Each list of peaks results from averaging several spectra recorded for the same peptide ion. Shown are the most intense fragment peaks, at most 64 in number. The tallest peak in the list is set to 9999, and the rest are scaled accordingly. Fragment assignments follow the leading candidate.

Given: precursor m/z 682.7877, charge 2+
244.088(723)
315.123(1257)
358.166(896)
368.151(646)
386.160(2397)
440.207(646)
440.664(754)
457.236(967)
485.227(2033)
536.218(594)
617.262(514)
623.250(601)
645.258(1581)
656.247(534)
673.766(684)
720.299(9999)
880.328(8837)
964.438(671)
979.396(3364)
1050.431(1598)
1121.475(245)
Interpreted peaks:
y5: 536.218
y6: 623.250
y7: 720.299
y8: 880.328
y8^2: 440.664
y9: 979.396
y10: 1050.431
y11: 1121.475
b3: 244.088
b4: 315.123
b5: 386.160
b6: 485.227
b7: 645.258
b5-18: 368.151
a5: 358.166
a6: 457.236
a7: 617.262
parent-18^2: 673.766
Call: GDAAAVC[Carbamidomethyl]PSGGSC[Carbamidomethyl]R (confident, 99%)
Modified residues: carbamidomethylation on C7 and carbamidomethylation on C13
Chemical formula: C51H85N19O21S2

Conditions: Taxonomy: Zea mays. Ions fragmented via CID.